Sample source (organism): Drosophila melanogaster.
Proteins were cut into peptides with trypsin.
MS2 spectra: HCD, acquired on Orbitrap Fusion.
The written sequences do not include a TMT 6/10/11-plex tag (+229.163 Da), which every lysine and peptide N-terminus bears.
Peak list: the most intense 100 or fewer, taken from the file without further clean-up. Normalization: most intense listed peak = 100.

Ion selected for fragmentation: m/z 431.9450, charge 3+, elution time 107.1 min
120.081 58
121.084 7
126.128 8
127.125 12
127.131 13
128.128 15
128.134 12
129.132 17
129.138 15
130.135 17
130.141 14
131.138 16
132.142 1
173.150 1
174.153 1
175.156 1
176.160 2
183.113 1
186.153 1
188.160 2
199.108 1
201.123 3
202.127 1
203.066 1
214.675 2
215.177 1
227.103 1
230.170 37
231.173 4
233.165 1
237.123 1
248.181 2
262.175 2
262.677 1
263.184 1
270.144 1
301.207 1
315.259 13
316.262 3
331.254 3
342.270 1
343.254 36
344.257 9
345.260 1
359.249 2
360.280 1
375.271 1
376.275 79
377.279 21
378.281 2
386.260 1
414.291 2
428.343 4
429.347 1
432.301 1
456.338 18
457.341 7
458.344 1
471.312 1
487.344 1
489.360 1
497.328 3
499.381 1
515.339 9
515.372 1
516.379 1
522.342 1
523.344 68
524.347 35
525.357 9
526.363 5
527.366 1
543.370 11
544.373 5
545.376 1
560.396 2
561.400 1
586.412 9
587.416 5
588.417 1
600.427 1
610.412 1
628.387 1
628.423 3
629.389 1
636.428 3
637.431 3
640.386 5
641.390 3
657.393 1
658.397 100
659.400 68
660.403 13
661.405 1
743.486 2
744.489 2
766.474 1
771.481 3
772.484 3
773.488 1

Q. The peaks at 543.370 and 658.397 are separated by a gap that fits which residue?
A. gap=115.027; residue=aspartate (D); residue mass=115.027

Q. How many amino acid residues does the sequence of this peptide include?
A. The peptide is 7 residues long.

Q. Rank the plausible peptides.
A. LISDIFK
Estimated confidence: almost certain, 98%

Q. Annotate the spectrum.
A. y1 376.28, y2 523.34, y2²⁺ 262.18, y3 636.43, b1 343.25, b2 456.34, b3 543.37, b4 658.40, b5 771.48, y1-NH3 359.25, b3-H2O 525.36, b4-H2O 640.39, a1 315.26, a2 428.34, a3 515.37, a5 743.49, internal IS-H2O 183.11, internal IS 201.12, internal SD 203.07, imm(F) 120.08, tag ion 230.17, reporter ion 126.13, reporter ion 127.13, reporter ion 127.13, reporter ion 128.13, reporter ion 128.13, reporter ion 129.13, reporter ion 129.14, reporter ion 130.14, reporter ion 130.14, reporter ion 131.14, imm(F) M+1 121.08, reporter ion M+1 132.14, internal IS M+1 202.13, tag ion M+1 231.17, y2²⁺ M+1 262.68, a1 M+1 316.26, b1 M+1 344.26, b1 M+2 345.26, y1 M+1 377.28, y1 M+2 378.28, a2 M+1 429.35, b2 M+1 457.34, b2 M+2 458.34, a3 M+1 516.38, y2 M+1 524.35, b3-H2O M+1 526.36, b3-H2O M+2 527.37, b3 M+1 544.37, b3 M+2 545.38, b4-H2O M+1 641.39, b4 M+1 659.40, b4 M+2 660.40, b4 M+3 661.41, a5 M+1 744.49, b5 M+1 772.48, b5 M+2 773.49

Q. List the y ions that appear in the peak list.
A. y1, y2 and y3.

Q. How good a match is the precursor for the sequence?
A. The mass error is +1.7 ppm, as the calculated m/z is 431.9443.

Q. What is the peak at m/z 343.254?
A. The signal at m/z 343.254 is annotated b1: the first residue (L), charge 1+.

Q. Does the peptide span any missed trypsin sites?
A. Missed cleavages: none.